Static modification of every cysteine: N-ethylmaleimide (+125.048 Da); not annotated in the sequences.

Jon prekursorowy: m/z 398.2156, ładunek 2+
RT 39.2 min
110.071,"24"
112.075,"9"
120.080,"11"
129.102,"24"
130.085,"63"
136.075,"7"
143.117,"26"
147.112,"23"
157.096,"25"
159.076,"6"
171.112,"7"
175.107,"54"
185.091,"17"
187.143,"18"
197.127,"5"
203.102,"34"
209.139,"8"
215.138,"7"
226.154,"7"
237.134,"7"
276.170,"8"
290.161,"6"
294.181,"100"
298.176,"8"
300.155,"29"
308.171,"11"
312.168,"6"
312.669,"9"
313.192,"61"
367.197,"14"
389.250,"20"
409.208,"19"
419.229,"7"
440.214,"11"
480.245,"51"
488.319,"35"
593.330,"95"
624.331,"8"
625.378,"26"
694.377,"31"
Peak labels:
  147.11 y1 +K
  294.18 y2 +F
  409.21 y3 +D
  480.25 y4 +A
  593.33 y5 +L
  694.38 y6 +T
  203.10 b2 +TT
  129.10 y1-H2O
  130.09 y1-NH3
  276.17 y2-H2O
  185.09 b2-H2O
  298.18 b3-H2O
  175.11 a2
  187.14 int(TL-CO)
  197.13 int(TL-H2O)
  215.14 int(TL)
  300.16 int(LAD)
  120.08 immonium F
Suggested sequence: TTLADFK, 0.99
Modifications: none
Chemical formula: C36H58N8O12
Theoretical neutral mass: 794.4174 Da
Matched intensity: 64%
Order not shown by the fragments: none

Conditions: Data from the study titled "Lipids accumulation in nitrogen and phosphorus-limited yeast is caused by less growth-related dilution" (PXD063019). The study's record names Yarrowia lipolytica and Rhodotorula toruloides. Conditions of this sample: strain: IFO0880; material: cells; method: label-free data-dependent acquisition, Orbitrap Fusion Lumos. Enzymatic digestion was performed using trypsin. How were the ions fragmented? By HCD.